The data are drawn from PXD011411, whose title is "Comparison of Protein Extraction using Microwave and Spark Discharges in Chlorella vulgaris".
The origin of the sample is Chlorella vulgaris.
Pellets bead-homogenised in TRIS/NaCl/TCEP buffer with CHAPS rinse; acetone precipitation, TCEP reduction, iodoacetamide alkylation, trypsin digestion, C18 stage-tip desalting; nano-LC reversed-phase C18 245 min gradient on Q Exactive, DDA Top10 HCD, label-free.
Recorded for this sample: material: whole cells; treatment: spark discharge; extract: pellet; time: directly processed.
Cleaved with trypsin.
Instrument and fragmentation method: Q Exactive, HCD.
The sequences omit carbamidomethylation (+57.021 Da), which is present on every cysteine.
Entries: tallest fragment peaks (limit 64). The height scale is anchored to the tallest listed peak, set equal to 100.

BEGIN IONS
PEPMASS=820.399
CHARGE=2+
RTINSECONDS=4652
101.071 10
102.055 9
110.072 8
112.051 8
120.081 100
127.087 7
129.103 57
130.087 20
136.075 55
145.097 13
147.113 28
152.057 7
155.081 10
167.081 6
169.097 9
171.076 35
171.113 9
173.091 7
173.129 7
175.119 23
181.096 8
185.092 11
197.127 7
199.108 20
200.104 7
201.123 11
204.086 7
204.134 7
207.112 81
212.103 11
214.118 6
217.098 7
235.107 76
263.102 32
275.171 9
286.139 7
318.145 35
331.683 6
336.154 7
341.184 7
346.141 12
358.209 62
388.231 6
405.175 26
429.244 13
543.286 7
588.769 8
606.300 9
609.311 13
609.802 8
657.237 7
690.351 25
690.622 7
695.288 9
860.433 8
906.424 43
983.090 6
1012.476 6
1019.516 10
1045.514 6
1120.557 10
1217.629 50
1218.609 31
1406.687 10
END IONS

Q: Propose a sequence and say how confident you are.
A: SFTSPTLSEGGFAPNK
Assignment confidence: very strong

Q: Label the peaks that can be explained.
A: 102.06 is immonium E, 120.08 is immonium F, 129.10 is y1-H2O, 130.09 is y1-NH3, 147.11 is y1, 167.08 is SP-H2O internal, 169.10 is AP internal, 171.11 is PT-CO internal, 173.13 is LS-CO internal, 181.10 is PT-H2O internal, 185.09 is SP internal, 199.11 is PT internal, 201.12 is LS internal, 207.11 is a2, 212.10 is PN internal, 217.10 is b2-H2O, 235.11 is b2, 286.14 is TSP internal, 318.15 is b3-H2O, 336.15 is b3, 341.18 is y3-NH3, 358.21 is y3, 405.18 is b4-H2O, 429.24 is y4, 609.31 is y12++, 690.35 is y7, 906.42 is y9, 1019.52 is y10, 1120.56 is y11, 1217.63 is y12